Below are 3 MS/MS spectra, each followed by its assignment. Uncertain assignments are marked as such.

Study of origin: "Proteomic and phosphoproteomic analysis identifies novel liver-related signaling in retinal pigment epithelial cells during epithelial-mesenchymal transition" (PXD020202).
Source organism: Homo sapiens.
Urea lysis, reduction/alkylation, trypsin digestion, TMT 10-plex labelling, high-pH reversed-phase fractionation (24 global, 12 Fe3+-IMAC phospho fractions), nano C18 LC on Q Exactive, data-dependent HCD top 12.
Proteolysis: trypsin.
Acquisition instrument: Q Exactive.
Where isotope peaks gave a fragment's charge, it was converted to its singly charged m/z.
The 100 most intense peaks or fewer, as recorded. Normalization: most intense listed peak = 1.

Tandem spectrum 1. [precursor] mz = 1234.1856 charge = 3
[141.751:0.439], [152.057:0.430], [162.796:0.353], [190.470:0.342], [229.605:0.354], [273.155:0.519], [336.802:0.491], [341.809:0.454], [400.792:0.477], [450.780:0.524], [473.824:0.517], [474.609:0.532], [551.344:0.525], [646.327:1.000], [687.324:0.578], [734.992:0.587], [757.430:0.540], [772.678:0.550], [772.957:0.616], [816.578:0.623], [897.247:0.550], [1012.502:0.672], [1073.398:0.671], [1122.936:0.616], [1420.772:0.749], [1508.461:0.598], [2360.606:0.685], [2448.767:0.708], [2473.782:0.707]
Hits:
- [TMT6plex]-LEEGVAS[Phospho]DEEAEEAQPGSGPSPEPEGS[Phospho]PPAHPQ	0.40
- [TMT6plex]-LEEGVAS[Phospho]DEEAEEAQPGSGPS[Phospho]PEPEGSPPAHPQ	0.10
- something else	0.50
Same sequence; the site is what is uncertain.
Observed mass: 3699.535 Da
Fragment matches (first sequence):
| m/z | ion |
|---|---|
| 646.327 | y6 |
| 757.430 | b5 |
| 1012.502 | b8-H3PO4 |
| 1122.936 | y22-NH3²⁺ |

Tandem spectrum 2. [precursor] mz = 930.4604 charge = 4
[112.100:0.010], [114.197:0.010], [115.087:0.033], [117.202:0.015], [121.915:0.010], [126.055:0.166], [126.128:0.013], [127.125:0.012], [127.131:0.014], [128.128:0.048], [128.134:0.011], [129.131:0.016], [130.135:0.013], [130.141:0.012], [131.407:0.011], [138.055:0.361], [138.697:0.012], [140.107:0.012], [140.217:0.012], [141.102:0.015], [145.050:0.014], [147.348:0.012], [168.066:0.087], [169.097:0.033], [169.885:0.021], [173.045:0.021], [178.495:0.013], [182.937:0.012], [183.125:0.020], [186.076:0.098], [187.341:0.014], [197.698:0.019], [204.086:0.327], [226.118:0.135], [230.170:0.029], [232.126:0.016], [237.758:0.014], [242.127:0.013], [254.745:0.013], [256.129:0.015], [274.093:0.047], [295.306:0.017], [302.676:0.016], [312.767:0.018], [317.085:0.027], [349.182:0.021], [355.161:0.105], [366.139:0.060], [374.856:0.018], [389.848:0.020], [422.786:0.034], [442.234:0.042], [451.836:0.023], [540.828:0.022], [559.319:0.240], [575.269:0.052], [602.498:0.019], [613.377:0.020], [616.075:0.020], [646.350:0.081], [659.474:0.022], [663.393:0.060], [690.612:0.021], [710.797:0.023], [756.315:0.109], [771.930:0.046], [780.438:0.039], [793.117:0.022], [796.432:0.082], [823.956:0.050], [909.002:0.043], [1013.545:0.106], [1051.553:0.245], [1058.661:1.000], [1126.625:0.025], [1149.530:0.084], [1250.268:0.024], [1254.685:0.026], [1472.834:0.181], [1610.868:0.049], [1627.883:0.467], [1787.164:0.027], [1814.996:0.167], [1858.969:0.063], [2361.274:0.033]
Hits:
- [TMT6plex]-K[TMT6plex]ASVVDPSTESSPAPQEGSEQPAS[Phospho]PASPLSSR	0.75
- [TMT6plex]-K[TMT6plex]ASVVDPSTESSPAPQEGSEQPASPAS[Phospho]PLSSR	0.15
Same sequence; the site is what is uncertain.
Observed mass: 3717.812 Da
Fragment matches (first sequence):
| m/z | ion |
|---|---|
| 126.128 | reporter ion |
| 127.125 | reporter ion |
| 127.131 | reporter ion |
| 128.128 | reporter ion |
| 128.134 | reporter ion |
| 129.131 | reporter ion |
| 130.135 | reporter ion |
| 130.141 | reporter ion |
| 141.102 | internal PA-CO |
| 169.097 | internal PA |
| 226.118 | internal PQ |
| 230.170 | cleaved tag |
| 256.129 | internal SPA |
| 349.182 | y3 |
| 355.161 | internal PQE |
| 422.786 | b4²⁺ |
| 442.234 | y9-H3PO4²⁺ |
| 559.319 | y5 |
| 575.269 | y11²⁺ |
| 646.350 | y6 |
| 663.393 | b9-H2O²⁺ |
| 771.930 | b11-NH3²⁺ |
| 780.438 | b11²⁺ |
| 796.432 | y8-H2O |
| 823.956 | b12²⁺ |
| 1051.553 | y11-H3PO4 |
| 1058.661 | b6 |
| 1149.530 | y11 |
| 1472.834 | b10 |
| 1814.996 | b14 |

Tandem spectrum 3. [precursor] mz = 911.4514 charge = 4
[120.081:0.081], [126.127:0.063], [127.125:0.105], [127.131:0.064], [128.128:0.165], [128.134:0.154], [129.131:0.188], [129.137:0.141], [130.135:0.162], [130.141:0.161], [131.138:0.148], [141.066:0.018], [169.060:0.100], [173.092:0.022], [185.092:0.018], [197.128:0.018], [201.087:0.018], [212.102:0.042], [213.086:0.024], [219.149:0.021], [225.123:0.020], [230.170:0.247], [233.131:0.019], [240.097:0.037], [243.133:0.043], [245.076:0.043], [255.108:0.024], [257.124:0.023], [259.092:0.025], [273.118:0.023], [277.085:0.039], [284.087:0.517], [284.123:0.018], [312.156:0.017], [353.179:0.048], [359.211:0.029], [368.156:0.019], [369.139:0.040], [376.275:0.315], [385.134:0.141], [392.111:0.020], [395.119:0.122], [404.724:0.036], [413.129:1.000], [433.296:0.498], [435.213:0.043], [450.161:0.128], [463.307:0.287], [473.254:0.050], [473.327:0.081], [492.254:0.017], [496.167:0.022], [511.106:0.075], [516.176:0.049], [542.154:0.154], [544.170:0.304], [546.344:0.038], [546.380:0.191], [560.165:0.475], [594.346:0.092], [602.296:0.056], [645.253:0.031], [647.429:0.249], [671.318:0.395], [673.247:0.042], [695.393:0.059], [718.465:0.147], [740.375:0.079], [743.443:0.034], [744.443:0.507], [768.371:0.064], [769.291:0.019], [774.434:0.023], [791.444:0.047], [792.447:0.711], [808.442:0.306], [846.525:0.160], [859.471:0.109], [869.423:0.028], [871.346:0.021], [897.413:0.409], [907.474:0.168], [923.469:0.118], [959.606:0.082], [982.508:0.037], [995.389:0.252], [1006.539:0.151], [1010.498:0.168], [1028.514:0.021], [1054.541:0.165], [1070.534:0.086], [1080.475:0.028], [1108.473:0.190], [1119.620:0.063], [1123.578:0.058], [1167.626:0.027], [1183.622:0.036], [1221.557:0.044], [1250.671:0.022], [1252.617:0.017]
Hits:
- [TMT6plex]-ENES[Phospho]PEILEGSQFVETAEEQQLQATLGK[TMT6plex]	0.99
Matched intensity: 42% | Observed mass: 3641.776 Da
Fragment matches:
| m/z | ion |
|---|---|
| 120.081 | imm(F) |
| 126.127 | reporter ion |
| 127.125 | reporter ion |
| 127.131 | reporter ion |
| 128.128 | reporter ion |
| 128.134 | reporter ion |
| 129.131 | reporter ion |
| 129.137 | reporter ion |
| 130.135 | reporter ion |
| 130.141 | reporter ion |
| 131.138 | reporter ion |
| 230.170 | cleaved tag |
| 255.108 | internal GSQ-H2O |
| 273.118 | internal GSQ |
| 359.211 | b1 |
| 376.275 | y1 |
| 433.296 | y2 |
| 473.254 | b2 |
| 546.380 | y3 |
| 602.296 | b3 |
| 647.429 | y4 |
| 671.318 | b4-H3PO4 |
| 718.465 | y5 |
| 768.371 | b5-H3PO4 |
| 769.291 | b4 |
| 846.525 | y6 |
| 897.413 | b6-H3PO4 |
| 959.606 | y7 |
| 995.389 | b6 |
| 1010.498 | b7-H3PO4 |
| 1080.475 | a7 |
| 1108.473 | b7 |
| 1123.578 | b8-H3PO4 |
| 1221.557 | b8 |
| 1252.617 | b9-H3PO4 |